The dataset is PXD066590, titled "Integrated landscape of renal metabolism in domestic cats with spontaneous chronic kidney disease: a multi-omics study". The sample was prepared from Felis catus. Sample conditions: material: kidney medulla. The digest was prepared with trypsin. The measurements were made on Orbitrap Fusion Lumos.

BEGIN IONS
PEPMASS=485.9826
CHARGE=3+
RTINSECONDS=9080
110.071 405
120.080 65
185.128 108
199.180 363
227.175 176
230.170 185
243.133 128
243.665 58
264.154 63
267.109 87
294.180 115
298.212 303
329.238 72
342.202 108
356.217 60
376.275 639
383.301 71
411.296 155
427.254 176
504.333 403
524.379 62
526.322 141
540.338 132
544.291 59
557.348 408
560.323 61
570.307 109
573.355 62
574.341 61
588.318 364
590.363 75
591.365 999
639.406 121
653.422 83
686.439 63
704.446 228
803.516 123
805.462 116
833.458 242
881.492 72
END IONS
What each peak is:
* 185.128 = IA internal
* 199.180 = a2
* 227.175 = b2
* 230.170 = tag ion
* 243.133 = LE internal
* 298.212 = b3
* 342.202 = LEV internal
* 356.217 = LLE internal
* 376.275 = y1
* 383.301 = a4
* 411.296 = b4
* 427.254 = ALLE internal
* 504.333 = y2
* 524.379 = b5
* 573.355 = y3-H2O
* 574.341 = y3-NH3
* 591.365 = y3
* 653.422 = b6
* 686.439 = y4-H2O
* 704.446 = y4
* 803.516 = y5
Shortlist:
- LIALLEVLSQK[TMT6plex] | secure, 99%
Error: -1.1 ppm
Matched intensity: 62%
Backbone bonds with an ion: 9 of 10
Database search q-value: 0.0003
Neutral mass: 1454.926 Da
Order not shown by the fragments: none